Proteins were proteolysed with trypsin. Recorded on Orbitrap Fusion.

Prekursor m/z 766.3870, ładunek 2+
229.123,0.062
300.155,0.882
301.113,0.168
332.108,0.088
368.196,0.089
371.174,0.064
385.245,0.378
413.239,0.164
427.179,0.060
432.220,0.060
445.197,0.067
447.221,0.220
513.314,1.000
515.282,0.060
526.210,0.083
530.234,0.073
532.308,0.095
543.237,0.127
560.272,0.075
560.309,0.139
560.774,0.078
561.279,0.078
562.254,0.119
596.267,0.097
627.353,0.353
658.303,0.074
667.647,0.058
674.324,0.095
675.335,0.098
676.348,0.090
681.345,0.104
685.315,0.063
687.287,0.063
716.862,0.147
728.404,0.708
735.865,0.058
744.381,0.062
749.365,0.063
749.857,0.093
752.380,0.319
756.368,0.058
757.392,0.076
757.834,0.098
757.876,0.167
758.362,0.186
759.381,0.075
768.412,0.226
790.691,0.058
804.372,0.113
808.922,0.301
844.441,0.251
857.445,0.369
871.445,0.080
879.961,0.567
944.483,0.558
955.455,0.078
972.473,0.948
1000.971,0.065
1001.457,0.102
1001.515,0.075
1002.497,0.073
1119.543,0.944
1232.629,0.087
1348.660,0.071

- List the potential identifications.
  IADIFDETNPQLR [secure]

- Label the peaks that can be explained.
  b3 (300.155) | a4 (385.245) | b4 (413.239) | int(ADIF) (447.221) | y4 (513.314) | y9++ (560.272) | b5 (560.309) | y9++ 13C (560.774) | y9++ 13C2 (561.279) | y5 (627.353) | y11++ (674.324) | b6 (675.335) | y6 (728.404) | precursor-H2O++ (757.392) | precursor-NH3++ (757.876) | b7 (804.372) | y7 (857.445) | y8-NH3 (955.455) | y8 (972.473) | b9-H2O (1001.457) | y9 (1119.543) | y10 (1232.629)

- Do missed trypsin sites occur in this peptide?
  None present.

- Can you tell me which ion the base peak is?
  The peak at m/z 513.314 is the ion y4, which here means the last 4 residues (PQLR), charge 1+.

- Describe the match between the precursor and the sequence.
  Calc. m/z 766.3912, error -5.5 ppm.

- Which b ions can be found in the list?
  b3, b4, b5, b6 and b7.